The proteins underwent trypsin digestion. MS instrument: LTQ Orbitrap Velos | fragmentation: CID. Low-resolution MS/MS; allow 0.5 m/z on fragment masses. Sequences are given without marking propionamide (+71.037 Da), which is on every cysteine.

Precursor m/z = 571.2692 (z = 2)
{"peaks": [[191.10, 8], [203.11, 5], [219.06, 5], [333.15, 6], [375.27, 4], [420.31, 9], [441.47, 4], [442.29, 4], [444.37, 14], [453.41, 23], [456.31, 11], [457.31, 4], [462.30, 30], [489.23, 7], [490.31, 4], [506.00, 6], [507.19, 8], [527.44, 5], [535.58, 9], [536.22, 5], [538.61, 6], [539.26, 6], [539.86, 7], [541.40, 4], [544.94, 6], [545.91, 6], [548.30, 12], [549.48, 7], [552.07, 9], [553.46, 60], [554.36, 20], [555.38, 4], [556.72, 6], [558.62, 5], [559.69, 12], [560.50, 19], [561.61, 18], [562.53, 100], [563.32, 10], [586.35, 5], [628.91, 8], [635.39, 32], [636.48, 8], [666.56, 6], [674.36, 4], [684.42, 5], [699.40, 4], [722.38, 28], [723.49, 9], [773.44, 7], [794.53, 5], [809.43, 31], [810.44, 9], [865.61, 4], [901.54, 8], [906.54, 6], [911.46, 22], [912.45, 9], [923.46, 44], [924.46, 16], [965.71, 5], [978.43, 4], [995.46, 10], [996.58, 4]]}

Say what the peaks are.
548.30 y4, 635.39 y5, 722.38 y6, 809.43 y7, 923.46 y8, 462.30 y8++, 219.06 b2, 333.15 b3, 420.31 b4, 507.19 b5, 995.46 b9, 453.41 y8-H2O++, 489.23 b5-H2O, 978.43 b9-NH3, 191.10 a2, 562.53 parent-H2O++, 636.48 y5 iso1, 723.49 y6 iso1, 810.44 y7 iso1, 924.46 y8 iso1, 996.58 b9 iso1

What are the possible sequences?
AFNSSSCNIK
Probability correct: 99%

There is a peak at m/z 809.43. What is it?
m/z 809.43 represents y7, namely the last 7 residues (SSSCNIK), charge 1+.

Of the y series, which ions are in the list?
y4, y5, y6, y7 and y8.